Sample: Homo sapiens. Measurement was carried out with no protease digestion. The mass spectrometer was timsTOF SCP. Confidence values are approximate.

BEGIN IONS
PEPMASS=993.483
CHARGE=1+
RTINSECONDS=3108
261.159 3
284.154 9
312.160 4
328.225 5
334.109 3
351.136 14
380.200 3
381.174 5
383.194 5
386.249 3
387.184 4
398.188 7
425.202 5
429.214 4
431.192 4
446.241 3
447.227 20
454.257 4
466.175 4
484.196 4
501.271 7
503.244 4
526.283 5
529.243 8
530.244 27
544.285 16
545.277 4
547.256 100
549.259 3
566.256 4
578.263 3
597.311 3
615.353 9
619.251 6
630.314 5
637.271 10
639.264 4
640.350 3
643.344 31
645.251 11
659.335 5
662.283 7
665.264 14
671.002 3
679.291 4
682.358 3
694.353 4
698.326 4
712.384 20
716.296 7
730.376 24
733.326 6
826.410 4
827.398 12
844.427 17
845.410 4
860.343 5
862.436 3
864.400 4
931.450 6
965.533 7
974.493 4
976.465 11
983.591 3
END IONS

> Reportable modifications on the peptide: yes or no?
None to report.

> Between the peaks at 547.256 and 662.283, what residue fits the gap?
gap=115.027; residue=aspartate (D); residue mass=115.027

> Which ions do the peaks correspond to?
y3+ +SNM at 351.136, y5+ +PV at 547.256, y6+ +D at 662.283, y7+ +A at 733.326, b2+ +FL at 261.159, b4+ +AD at 447.227, b5+ +P at 544.285, b6+ +V at 643.344, b7+ +S at 730.376, b8+ +N at 844.427, y5-H2O+ at 529.243, y5-NH3+ at 530.244, y6-NH3+ at 645.251, y7-NH3+ at 716.296, b4-H2O+ at 429.214, b5-H2O+ at 526.283, b7-H2O+ at 712.384, b8-H2O+ at 826.410, b8-NH3+ at 827.398, a6+ at 615.353, precursor-NH3+ at 976.465, int. DPV at 312.160, int. ADPV at 383.194

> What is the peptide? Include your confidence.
{"FLADPVSNM": "99%"}

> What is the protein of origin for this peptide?
Protein YIF1B (YIF1B, Q5BJH7), residues 72 to 80.

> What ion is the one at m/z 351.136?
For m/z 351.136, the assignment is y3+: the last 3 residues (SNM), charge 1+.